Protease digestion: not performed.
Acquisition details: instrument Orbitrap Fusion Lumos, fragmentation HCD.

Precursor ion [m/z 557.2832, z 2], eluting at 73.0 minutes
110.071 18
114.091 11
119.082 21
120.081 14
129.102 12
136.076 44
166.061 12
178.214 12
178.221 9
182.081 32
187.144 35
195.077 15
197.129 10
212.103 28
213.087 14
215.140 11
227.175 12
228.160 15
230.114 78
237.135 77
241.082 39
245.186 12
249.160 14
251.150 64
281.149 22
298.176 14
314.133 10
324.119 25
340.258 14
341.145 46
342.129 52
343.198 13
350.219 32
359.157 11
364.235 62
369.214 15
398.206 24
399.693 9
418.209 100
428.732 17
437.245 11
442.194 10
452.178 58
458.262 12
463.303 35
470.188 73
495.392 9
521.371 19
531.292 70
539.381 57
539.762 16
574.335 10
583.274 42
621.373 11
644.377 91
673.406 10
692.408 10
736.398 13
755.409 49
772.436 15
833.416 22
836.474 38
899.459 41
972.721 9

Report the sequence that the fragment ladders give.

The precursor ion (m/z 557.2832, charge 2+) has a neutral mass of 1112.552 Da.

y ladder as read from the C-terminus, with water plus a proton (19.018) as the base:
y1 182.081: +163.063 = Y
y2 281.149: +99.068 = V
y3 418.209: +137.060 = H
y4 531.292: +113.083 = L/I
y5 644.377: +113.085 = L/I
y6 772.436: +128.059 = Q
How far from the last y ion to MH+? 341.12 = an unresolved gap

The b series goes from the N-terminus, and its starting value is a proton (1.007):
b2 241.082: +240.075 = a gap (could be C + H, in either order)
b3 342.129: +101.047 = T
b4 470.188: +128.059 = Q
b5 583.274: +113.086 = L/I
b7 833.416: +250.142 = a gap (could be H + L/I, in either order)
Subtracting water and the last b ion from MH+: 262.13 = a gap (could be V + Y, in either order)

So far the sequence reads [gap 240.075]TQLLHVY, with masses in place of the unread parts. Any L could be I.

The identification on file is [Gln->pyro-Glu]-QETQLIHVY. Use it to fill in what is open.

240.075 = [Gln->pyro-Glu]-QE (calculated 240.075)
Total: 1112.550 Da calculated, 1112.552 Da from the precursor.

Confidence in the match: 0.99
Ions assigned: 182.081: y1, 281.149: y2, 418.209: y3, 531.292: y4, 644.377: y5, 772.436: y6, 437.245: y7²⁺, 241.082: b2, 342.129: b3, 470.188: b4, 583.274: b5, 833.416: b7, 755.409: y6-NH3, 428.732: y7-NH3²⁺, 324.119: b3-H2O, 452.178: b4-H2O, 213.087: a2, 314.133: a3, 442.194: a4, 212.103: int. TQ-H2O, 227.175: int. LI, 230.114: int. TQ, 237.135: int. HV, 251.150: int. IH, 341.145: int. ETQ-H2O, 343.198: int. TQL, 350.219: int. IHV, 359.157: int. ETQ, 364.235: int. LIH, 463.303: int. LIHV, 110.071: imm. H, 136.076: imm. Y